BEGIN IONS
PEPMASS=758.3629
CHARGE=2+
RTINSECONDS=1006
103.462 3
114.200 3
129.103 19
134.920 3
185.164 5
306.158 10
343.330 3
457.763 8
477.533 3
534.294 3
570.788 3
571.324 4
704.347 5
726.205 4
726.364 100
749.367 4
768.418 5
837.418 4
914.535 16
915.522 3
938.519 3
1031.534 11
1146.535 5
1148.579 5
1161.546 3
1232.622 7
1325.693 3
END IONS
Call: TSVMRVYPM(ox)EMR
Certainty: 50%
Not ruled out: TSVM(ox)RVYPMEMR (5%)
Measured neutral mass: 1514.711 Da
Fragment ions, taking the likeliest candidate: 306.158 (y2), 837.418 (b7), 726.364 (precursor-CH4SO^2+), 749.367 (precursor-H2O^2+)

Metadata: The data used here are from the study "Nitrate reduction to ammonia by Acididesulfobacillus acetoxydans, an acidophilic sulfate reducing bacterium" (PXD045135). This sample is of Acididesulfobacillus acetoxydans origin. Sample details: strain: DSM 29876; material: cells; medium: anoxic basal medium with glycerol and yeast extract; time: mid-exponential phase; treatment: sulfate as electron acceptor (20 mM sulfate). Digestion protease: trypsin. Setup: Orbitrap Exploris 480, HCD.